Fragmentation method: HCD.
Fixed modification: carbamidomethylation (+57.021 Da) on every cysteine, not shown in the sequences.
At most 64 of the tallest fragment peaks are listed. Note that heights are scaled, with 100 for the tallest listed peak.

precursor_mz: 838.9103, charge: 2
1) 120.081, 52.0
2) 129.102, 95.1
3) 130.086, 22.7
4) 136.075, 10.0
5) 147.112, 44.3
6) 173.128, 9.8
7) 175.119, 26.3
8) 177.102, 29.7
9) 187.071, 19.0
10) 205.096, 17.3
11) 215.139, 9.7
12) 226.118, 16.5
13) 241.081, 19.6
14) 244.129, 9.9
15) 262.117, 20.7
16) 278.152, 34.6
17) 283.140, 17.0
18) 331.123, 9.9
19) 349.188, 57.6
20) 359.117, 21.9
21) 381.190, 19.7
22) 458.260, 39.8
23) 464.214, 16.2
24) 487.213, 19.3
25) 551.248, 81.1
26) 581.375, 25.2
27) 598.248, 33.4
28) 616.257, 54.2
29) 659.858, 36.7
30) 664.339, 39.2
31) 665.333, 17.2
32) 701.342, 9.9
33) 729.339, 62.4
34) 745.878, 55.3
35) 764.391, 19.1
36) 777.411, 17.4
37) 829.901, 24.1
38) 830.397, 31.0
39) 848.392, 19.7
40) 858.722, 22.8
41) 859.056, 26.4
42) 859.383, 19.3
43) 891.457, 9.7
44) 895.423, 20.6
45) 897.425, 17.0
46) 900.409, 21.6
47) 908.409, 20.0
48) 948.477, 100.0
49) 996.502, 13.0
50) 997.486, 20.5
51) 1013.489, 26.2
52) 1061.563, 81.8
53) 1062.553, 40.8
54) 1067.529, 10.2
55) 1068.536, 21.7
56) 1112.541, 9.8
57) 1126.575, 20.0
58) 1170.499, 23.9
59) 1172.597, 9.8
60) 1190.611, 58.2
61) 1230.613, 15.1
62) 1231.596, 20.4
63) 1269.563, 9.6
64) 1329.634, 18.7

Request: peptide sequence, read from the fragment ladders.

The precursor, m/z 838.9103 with charge state 2+, has neutral mass 1675.806 Da.

Start at 19.018 (water plus a proton) and follow the y series from the C-terminus:
y1 147.112: +128.094 = K
y2 278.152: +131.040 = M
y3 349.188: +71.036 = A
y4 464.214: +115.026 = D
y5 551.248: +87.034 = S
y6 664.339: +113.091 = L/I
y7 777.411: +113.072 = L/I
y8 891.457: +114.046 = N
y9 948.477: +57.020 = G
y10 1061.563: +113.086 = L/I
y11 1190.611: +129.048 = E
Difference between MH+ and the last y ion: 486.20 = a stretch of undetermined residues

In the b series, reading runs from the N-terminus and begins at a proton (1.007):
b? 187.071: +186.064 = a gap that fits W, or A + D, or E + G (order open)
b? 359.117: +172.046 = a gap that fits D + G (order open)
b? 487.213: +128.096 = K
b? 616.257: +129.044 = E
b? 729.339: +113.082 = L/I
b? 900.409: +171.070 = a gap that fits G + N (order open)
b? 1013.489: +113.080 = L/I
b? 1126.575: +113.086 = L/I

Sequence with mass gaps: [186.064][172.046]KELGNLLSDAMK. Leu and Ile weigh the same, so both are written L.

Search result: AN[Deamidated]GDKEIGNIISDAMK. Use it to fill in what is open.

186.064 = AN[Deamidated] (calculated 186.064)
172.046 = GD (calculated 172.048)
Whole peptide: calculated 1675.809 Da, measured 1675.806.

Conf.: almost certain, 99%
Fragment assignments: 129.102 [y1-H2O]; 130.086 [y1-NH3]; 147.112 [y1]; 187.071 [b2]; 244.129 [internal-DK]; 278.152 [y2]; 331.123 [a4]; 349.188 [y3]; 359.117 [b4]; 464.214 [y4]; 487.213 [b5]; 551.248 [y5]; 598.248 [b6-H2O]; 616.257 [b6]; 659.858 [y12 2+]; 664.339 [y6]; 701.342 [a7]; 729.339 [b7]; 745.878 [y14 2+]; 777.411 [y7]; 829.901 [p-H2O 2+]; 830.397 [p-NH3 2+]; 891.457 [y8]; 900.409 [b9]; 948.477 [y9]; 1013.489 [b10]; 1061.563 [y10]; 1126.575 [b11]; 1172.597 [y11-H2O]; 1190.611 [y11]